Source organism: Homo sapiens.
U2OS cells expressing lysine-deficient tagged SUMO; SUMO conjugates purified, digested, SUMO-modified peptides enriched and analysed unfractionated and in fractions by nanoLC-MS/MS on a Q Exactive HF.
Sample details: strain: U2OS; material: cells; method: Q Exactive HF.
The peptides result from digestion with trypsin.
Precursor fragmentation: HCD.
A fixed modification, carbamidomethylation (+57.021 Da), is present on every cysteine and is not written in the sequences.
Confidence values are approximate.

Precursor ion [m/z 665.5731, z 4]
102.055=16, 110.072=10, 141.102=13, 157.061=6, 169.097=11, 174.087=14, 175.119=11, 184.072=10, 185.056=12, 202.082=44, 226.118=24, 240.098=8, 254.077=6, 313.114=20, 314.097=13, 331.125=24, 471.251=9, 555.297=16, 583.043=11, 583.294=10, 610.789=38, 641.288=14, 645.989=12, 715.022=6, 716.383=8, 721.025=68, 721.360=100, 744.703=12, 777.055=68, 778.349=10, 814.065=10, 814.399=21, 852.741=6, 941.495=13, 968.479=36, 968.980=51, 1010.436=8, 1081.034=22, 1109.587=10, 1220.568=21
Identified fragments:
ion	m/z
y1 +R	175.119
y5	641.288
y6 +H	778.349
y8 +TM	1010.436
y10 +PL	1220.568
y10²⁺	610.789
y16²⁺	968.479
y16³⁺	645.989
y18²⁺ +PQ	1081.034
y18³⁺	721.025
y19³⁺ +A	744.703
y20³⁺ +P	777.055
y20⁴⁺	583.043
b2 +NS	202.082
b3 +E	331.125
b2-H2O	184.072
b2-NH3	185.056
b3-H2O	313.114
b3-NH3	314.097
a2	174.087
PA-CO internal	141.102
PA internal	169.097
PQ internal	226.118
PHRPLD internal	716.383
imm(E)	102.055
imm(H)	110.072
y20⁴⁺ iso1	583.294
y18³⁺ iso1	721.360
y16²⁺ iso1	968.980
Possible sequences:
- NSEPAPQPHRPLDPLTMHSTYDR | 0.90
Modifications: none | Molecular formula: C114H175N35O37S | Calculated monoisotopic mass: 2658.2609 Da | Bonds covered: 10 of 22 | Source protein: E3 SUMO-protein ligase PIAS4 (PIAS4, Q8N2W9) | Organism: Homo sapiens | Observed mass: 2658.263 Da | Order not shown by the fragments: N1-S2, P6-Q7, P8-D13, P14-L15, T16-M17, S19-D22